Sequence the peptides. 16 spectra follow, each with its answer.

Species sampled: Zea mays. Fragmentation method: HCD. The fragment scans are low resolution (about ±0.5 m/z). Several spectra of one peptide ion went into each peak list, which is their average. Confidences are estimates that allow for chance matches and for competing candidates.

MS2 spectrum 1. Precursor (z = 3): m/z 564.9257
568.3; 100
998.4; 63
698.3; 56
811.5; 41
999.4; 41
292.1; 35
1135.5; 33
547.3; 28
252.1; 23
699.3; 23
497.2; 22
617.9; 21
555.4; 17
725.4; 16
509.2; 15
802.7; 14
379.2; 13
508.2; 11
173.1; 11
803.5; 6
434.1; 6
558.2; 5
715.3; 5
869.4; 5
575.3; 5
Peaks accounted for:
698.3  y_5
998.4  y_7
1135.5  y_8
568.3  y_8++
379.2  y_8+++
617.9  y_9++
725.4  y_11++
811.5  y_13++
173.1  b_4++
558.2  b_6
497.2  y_12-H2O+++ or y_12-NH3+++
802.7  y_13-H2O++ or y_13-NH3++
699.3  y_5 M+1
999.4  y_7 M+1
Best candidate: ADGTNVHNWHWAER
Confidence: 0.90
Molecular formula: C74H101N25O22

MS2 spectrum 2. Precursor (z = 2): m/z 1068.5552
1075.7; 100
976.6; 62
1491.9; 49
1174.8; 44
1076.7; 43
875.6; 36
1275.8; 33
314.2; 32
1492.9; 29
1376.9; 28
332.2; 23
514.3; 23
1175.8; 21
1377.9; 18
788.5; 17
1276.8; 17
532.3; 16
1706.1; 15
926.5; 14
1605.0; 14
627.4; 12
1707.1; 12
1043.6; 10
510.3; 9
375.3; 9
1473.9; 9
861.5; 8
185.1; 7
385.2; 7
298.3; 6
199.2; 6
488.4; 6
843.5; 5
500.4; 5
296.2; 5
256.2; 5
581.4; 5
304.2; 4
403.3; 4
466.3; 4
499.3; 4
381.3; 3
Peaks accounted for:
375.3  y_3
788.5  y_7
875.6  y_8
976.6  y_9
1075.7  y_10
1174.8  y_11
1275.8  y_12
1376.9  y_13
1491.9  y_14
1605.0  y_15
1706.1  y_16
332.2  b_3
532.3  b_5
861.5  b_8
256.2  y_2-H2O
1473.9  y_14-H2O
314.2  b_3-H2O
514.3  b_5-H2O
627.4  b_6-H2O
843.5  b_8-H2O
1043.6  b_10-H2O
304.2  a_3
403.3  a_4
1076.7  y_10 M+1
1175.8  y_11 M+1
1276.8  y_12 M+1
1377.9  y_13 M+1
1492.9  y_14 M+1
1707.1  y_16 M+1
Best candidate: DDTVTLDTTVVTSTIQATVR
Confidence: 0.99
Molecular formula: C89H154N24O36

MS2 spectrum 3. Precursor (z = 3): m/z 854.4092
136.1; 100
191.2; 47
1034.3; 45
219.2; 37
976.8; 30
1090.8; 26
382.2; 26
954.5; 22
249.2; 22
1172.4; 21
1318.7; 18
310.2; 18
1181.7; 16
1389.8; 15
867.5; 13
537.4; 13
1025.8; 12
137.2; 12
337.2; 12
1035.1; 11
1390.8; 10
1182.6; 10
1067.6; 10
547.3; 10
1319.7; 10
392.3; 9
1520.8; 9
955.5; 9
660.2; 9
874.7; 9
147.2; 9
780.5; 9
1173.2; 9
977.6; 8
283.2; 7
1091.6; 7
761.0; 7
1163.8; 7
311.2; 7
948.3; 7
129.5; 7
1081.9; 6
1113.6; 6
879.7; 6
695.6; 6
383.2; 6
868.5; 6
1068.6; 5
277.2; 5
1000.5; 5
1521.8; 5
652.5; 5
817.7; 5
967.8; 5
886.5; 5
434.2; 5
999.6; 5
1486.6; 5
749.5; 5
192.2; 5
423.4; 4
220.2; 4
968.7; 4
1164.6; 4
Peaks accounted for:
147.2  y_1
310.2  y_2
423.4  y_3
537.4  y_4
652.5  y_5
780.5  y_7
867.5  y_8
954.5  y_9
1067.6  y_10
1181.7  y_11
1318.7  y_12
660.2  y_12++
1389.8  y_13
695.6  y_13++
1520.8  y_14
761.0  y_14++
817.7  y_15++
874.7  y_16++
948.3  y_17++
976.8  y_18++
1034.3  y_19++
1090.8  y_20++
1172.4  y_21++
219.2  b_2
382.2  b_3
191.2  a_2
136.1  immonium Y
383.2  b_3 M+1
868.5  y_8 M+1
1068.6  y_10 M+1
1182.6  y_11 M+1
1319.7  y_12 M+1
1390.8  y_13 M+1
1521.8  y_14 M+1
Best candidate: AFYLDGFNLMAHNLSSGADNLYK
Confidence: 0.99
Molecular formula: C116H169N29O35S

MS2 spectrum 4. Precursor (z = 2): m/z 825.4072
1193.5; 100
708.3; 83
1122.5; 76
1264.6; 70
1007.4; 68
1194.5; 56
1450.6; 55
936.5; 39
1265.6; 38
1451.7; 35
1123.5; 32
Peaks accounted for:
708.3  y_5
936.5  y_7
1007.4  y_8
1122.5  y_9
1193.5  y_10
1264.6  y_11
1450.6  y_12
1123.5  y_9 M+1
1194.5  y_10 M+1
1265.6  y_11 M+1
1451.7  y_12 M+1
Best candidate: AQWAADAIDFIWSR
Confidence: 0.99
Molecular formula: C77H108N20O21

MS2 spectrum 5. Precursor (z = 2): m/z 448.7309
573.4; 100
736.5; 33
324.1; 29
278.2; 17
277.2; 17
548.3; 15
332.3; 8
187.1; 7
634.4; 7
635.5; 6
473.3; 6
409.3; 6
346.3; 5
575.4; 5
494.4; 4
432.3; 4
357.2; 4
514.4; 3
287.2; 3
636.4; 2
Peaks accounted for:
573.4  y_5
287.2  y_5++
736.5  y_6
324.1  b_2
278.2  y_5-H2O++
548.3  b_4-H2O
409.3  a_3
Best candidate: C[+57.0215]YLELAK
Confidence: 0.90
Molecular formula: C40H65N9O12S

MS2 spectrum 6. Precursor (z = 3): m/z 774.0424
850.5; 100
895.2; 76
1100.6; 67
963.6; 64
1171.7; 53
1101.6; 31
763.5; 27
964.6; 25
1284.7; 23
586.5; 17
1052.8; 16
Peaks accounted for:
763.5  y_7
850.5  y_8
963.6  y_9
1100.6  y_10
1171.7  y_11
586.5  y_11++
1284.7  y_12
895.2  y_16++
1052.8  y_19++
964.6  y_9 M+1
1101.6  y_10 M+1
Best candidate: ESTDVEDLFLAHISGMDTLAR
Confidence: 0.90
Molecular formula: C99H158N26O36S

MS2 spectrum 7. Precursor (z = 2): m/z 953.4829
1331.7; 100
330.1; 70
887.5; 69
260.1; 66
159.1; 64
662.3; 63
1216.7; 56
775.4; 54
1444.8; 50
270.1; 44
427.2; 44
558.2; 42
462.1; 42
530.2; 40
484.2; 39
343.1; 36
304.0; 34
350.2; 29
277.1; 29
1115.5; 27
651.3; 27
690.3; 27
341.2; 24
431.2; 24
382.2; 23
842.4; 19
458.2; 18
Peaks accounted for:
260.1  y_2
887.5  y_7
1216.7  y_10
1331.7  y_11
1444.8  y_12
159.1  b_2
462.1  b_5
690.3  b_7
1115.5  b_11-NH3
662.3  a_7
Best candidate: ASSSELDNTNIIC[+57.0215]QILK
Confidence: 0.90
Molecular formula: C79H136N22O30S

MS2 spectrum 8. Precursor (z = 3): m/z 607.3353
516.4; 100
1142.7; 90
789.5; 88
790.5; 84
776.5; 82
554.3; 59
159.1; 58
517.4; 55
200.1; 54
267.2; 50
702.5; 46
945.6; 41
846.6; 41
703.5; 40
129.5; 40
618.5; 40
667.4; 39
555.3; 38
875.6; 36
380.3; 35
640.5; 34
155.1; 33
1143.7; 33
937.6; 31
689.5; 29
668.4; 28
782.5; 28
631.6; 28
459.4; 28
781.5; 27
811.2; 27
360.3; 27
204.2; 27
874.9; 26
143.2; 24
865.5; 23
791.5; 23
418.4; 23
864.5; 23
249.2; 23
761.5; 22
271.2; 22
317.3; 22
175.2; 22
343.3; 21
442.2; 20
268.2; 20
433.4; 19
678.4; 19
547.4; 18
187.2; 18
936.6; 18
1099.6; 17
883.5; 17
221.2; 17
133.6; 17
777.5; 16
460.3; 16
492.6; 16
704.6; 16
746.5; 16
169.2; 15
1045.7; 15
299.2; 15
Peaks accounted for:
204.2  y_2
317.3  y_3
418.4  y_4
547.4  y_5
618.5  y_6
689.5  y_7
776.5  y_8
875.6  y_9
1045.7  y_11
1142.7  y_12
640.5  y_13++
761.5  y_15++
811.2  y_16++
200.1  b_3
299.2  b_4
678.4  b_7
945.6  b_10
187.2  y_2-NH3
631.6  y_13-H2O++
271.2  a_4 or b_6++
846.6  y_17++ or b_9
777.5  y_8 M+1
1143.7  y_12 M+1
Best candidate: AGAVLEHPAVVSAAETLGK
Confidence: 0.99
Molecular formula: C80H134N22O26

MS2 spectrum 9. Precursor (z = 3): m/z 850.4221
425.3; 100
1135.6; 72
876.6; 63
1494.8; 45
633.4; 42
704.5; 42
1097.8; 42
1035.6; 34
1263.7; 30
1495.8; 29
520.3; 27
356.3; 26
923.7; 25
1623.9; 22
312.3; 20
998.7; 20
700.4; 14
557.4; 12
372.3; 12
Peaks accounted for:
633.4  y_4
704.5  y_5
1135.6  y_10
1263.7  y_11
1494.8  y_14
1623.9  y_15
1097.8  y_20++
356.3  b_3
923.7  b_18++
425.3  b_4-H2O
876.6  y_7 or y_16++
1495.8  y_14 M+1
Best candidate: EILSIIEQEGSSQTASATAYHWK
Confidence: 0.90
Molecular formula: C112H173N29O39

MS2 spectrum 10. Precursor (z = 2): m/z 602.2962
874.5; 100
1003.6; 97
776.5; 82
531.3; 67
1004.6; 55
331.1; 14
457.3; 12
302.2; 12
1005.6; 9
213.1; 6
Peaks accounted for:
531.3  y_5
331.1  y_6++
874.5  y_8
1003.6  y_9
302.2  a_3 or y_3-NH3
1004.6  y_9 M+1
Best candidate: AEEVDEVLGSR
Confidence: 0.90
Molecular formula: C49H82N14O21

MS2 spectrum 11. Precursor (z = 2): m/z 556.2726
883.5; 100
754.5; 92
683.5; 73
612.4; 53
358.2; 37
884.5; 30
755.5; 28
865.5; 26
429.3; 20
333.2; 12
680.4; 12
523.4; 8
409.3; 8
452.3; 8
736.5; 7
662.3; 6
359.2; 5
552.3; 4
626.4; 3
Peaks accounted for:
333.2  y_3
612.4  y_6
683.5  y_7
754.5  y_8
883.5  y_9
358.2  b_3
429.3  b_4
452.3  y_4-H2O
523.4  y_5-H2O
736.5  y_8-H2O
865.5  y_9-H2O
359.2  b_3 M+1
755.5  y_8 M+1
884.5  y_9 M+1
Best candidate: DIEAAAAHEGK
Confidence: 0.99
Molecular formula: C46H74N14O18

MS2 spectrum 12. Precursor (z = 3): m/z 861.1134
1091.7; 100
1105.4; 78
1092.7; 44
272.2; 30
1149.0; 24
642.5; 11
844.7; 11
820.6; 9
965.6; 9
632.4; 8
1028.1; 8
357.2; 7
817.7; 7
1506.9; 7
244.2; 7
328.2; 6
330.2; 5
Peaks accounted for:
272.2  y_2
642.5  y_6
1091.7  y_11
1506.9  y_15
1028.1  y_20++
1105.4  y_22++
1149.0  y_23++
844.7  y_17-H2O++
1092.7  y_11 M+1
Best candidate: AVDSPGDAYQASSLKPPLAAAAVEPR
Confidence: 0.90
Molecular formula: C113H181N31O38

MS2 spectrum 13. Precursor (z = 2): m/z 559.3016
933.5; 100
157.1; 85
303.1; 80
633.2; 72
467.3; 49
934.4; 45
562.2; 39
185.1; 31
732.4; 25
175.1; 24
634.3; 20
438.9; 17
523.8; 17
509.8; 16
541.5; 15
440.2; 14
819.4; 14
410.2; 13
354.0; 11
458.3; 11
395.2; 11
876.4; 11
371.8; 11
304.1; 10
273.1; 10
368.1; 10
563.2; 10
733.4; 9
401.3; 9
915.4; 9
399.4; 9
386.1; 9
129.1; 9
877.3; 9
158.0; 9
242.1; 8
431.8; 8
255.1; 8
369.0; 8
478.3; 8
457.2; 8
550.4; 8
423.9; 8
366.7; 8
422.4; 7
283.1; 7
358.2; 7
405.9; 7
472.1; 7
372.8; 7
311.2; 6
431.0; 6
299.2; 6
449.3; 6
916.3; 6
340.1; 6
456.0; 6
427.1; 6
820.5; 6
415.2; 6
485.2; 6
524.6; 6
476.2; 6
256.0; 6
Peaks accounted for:
175.1  y_1
303.1  y_2
562.2  y_5
633.2  y_6
732.4  y_7
366.7  y_7++
819.4  y_8
410.2  y_8++
876.4  y_9
438.9  y_9++
933.5  y_10
523.8  y_11++
185.1  b_2
242.1  b_3
299.2  b_4
386.1  b_5
485.2  b_6
915.4  y_10-H2O
368.1  b_5-H2O
157.1  a_2
358.2  a_5
457.2  a_6
401.3  y_3-NH3 or y_8-H2O++
467.3  y_10++ or b_6-H2O
550.4  prec-H2O++
563.2  y_5 M+1
634.3  y_6 M+1
733.4  y_7 M+1
820.5  y_8 M+1
934.4  y_10 M+1
Best candidate: ALGGSVAGSDKR
Confidence: 0.99
Molecular formula: C45H80N16O17

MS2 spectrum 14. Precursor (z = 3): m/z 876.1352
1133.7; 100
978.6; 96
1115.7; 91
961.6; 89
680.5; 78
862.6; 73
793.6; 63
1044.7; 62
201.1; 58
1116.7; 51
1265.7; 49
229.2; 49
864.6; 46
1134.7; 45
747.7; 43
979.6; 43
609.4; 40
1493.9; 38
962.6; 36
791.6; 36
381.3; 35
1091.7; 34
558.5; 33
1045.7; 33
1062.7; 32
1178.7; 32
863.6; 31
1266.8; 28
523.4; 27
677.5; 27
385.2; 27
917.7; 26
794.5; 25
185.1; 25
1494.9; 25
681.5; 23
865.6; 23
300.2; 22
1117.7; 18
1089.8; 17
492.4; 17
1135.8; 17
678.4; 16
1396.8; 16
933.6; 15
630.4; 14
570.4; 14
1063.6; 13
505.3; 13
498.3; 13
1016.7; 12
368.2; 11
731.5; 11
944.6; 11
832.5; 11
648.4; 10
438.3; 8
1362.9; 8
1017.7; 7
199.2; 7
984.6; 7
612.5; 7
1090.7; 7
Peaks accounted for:
381.3  y_3
609.4  y_5
680.5  y_6
793.6  y_7
864.6  y_8
978.6  y_9
1091.7  y_10
1178.7  y_11
1265.7  y_12
1396.8  y_13
1493.9  y_14
747.7  y_14++
185.1  b_2
677.5  b_6
791.6  b_7
862.6  b_8
961.6  b_9
1062.7  b_10
1133.7  b_11
917.7  b_18++
492.4  y_4-H2O
944.6  b_9-NH3
1115.7  b_11-H2O
933.6  a_9
794.5  y_7 M+1
863.6  b_8 M+1
865.6  y_8 M+1
962.6  b_9 M+1
979.6  y_9 M+1
1063.6  b_10 M+1
1116.7  b_11-H2O M+1
1134.7  b_11 M+1
1266.8  y_12 M+1
1494.9  y_14 M+1
Best candidate: ALELLHNAVTAPMSSLNAIAVEAYK
Confidence: 0.99
Molecular formula: C117H192N30O36S

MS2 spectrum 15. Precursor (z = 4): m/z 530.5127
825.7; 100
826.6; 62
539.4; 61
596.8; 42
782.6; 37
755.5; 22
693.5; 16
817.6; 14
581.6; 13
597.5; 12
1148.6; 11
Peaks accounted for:
539.4  y_5
825.7  y_8
1148.6  y_11
782.6  y_14++
596.8  y_16+++
693.5  b_6
826.6  y_8 M+1
Best candidate: AFLHSHFMEGHAQSGPIPR
Confidence: 0.90
Molecular formula: C95H139N29O25S

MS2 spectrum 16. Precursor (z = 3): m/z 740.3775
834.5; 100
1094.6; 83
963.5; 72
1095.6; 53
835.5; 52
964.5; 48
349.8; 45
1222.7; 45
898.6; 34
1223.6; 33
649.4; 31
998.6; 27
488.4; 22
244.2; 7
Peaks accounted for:
834.5  y_6
963.5  y_7
1094.6  y_8
1222.7  y_9
898.6  b_9
244.2  y_2-H2O
488.4  a_5
835.5  y_6 M+1
964.5  y_7 M+1
1095.6  y_8 M+1
1223.6  y_9 M+1
Best candidate: AHAVHPITAVQMEWSLWSR
Confidence: 0.90
Molecular formula: C101H151N29O26S